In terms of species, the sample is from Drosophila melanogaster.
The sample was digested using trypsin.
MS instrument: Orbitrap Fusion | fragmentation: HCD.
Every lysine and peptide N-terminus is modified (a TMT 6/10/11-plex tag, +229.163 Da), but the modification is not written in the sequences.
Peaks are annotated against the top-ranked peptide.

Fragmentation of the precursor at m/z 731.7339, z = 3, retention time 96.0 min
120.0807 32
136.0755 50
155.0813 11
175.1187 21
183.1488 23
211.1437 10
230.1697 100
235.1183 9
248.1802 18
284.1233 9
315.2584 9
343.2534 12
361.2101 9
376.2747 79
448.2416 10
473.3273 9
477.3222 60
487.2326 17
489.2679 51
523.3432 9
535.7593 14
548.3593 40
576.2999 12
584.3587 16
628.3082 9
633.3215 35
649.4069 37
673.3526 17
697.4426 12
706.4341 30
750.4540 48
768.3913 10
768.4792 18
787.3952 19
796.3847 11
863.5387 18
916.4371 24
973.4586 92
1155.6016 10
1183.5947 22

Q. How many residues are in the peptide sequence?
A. Length: 16 residues.

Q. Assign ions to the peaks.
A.
Imm-F	120.08
int(GP)	155.08
int(PL-CO)	183.15
int(PL)	211.14
cleaved tag	230.17
int(EGP)	284.12
b1+	361.21
y1+	376.27
y2+	477.32
b2+	489.27
y3+	548.36
y4+	649.41
b4+	673.35
y5+	750.45
b5+	787.40
y6+	863.54
b6+	916.44
b7+	973.46
a9+	1155.60
b9+	1183.59

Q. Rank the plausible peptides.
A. MQPSNEGPLFLTTATK
Conf.: 0.99
Competing matches: none close

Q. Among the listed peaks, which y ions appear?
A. y1, y2, y3, y4, y5 and y6.

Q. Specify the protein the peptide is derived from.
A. Mitochondrial E3 ubiquitin protein ligase 1 (Mul1, Q9VZJ9), residues 200 to 215.